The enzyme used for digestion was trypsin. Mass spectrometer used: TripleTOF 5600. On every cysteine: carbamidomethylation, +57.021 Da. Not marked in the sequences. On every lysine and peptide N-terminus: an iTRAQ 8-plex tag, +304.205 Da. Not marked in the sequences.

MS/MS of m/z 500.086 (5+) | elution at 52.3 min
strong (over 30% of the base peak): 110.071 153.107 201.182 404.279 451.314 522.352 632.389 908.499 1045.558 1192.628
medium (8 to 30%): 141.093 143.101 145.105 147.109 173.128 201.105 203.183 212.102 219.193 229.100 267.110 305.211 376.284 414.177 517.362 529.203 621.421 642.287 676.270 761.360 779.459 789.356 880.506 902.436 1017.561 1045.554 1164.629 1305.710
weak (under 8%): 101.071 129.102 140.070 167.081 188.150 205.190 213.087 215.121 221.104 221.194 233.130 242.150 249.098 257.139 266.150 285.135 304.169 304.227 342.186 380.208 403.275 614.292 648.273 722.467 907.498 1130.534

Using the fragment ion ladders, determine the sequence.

Neutral precursor mass: 2495.394 Da, from m/z 500.086 at charge 5+.

y series, reading in from the C-terminus, initial value water plus a proton (19.018):
y1 451.314: +432.296 = K(+304.21)
y2 522.352: +71.038 = A
y3 621.421: +99.069 = V
y4 722.467: +101.046 = T
End of the y ladder to MH+: 1773.93 = a gap that this step does not resolve

Series: b; read from: N-terminus; start: a proton (1.007):
b1 404.279: +403.272 = V with the terminal +304.21
b2 517.362: +113.083 = L/I
b3 632.389: +115.027 = D
b4 779.459: +147.070 = F
b5 908.499: +129.040 = E
b6 1045.558: +137.059 = H
b7 1192.628: +147.070 = F
b8 1305.710: +113.082 = L/I

Joining the ladders at b 1305.710 and y 722.467: 469.23 = a gap that this step does not resolve

Putting the steps together: VLDFEHFL<gap 469.23>TVAK. This is not a full sequence. L = Leu or Ile.

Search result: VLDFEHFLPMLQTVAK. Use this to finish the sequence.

The gap of 469.23 is PMLQ, calculated 469.236.
The whole peptide comes to 2495.407 Da, against 2495.394 measured.

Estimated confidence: 0.99
Fragment ions: 101.071: imm(Q), 110.071: imm(H), 201.105: int PM-CO, 229.100: int PM, 242.150: int LQ, 249.098: int EH-H2O, 257.139: int HF-CO, 267.110: int EH, 285.135: int HF, 305.211: tag ion, 342.186: int LPM, 376.284: a1, 404.279: b1, 414.177: int FEH, 451.314: y1, 517.362: b2, 522.352: y2, 529.203: int DFEH, 621.421: y3, 632.389: b3, 722.467: y4, 779.459: b4, 880.506: a5, 908.499: b5, 1017.561: a6, 1045.558: b6, 1164.629: a7, 1192.628: b7, 1305.710: b8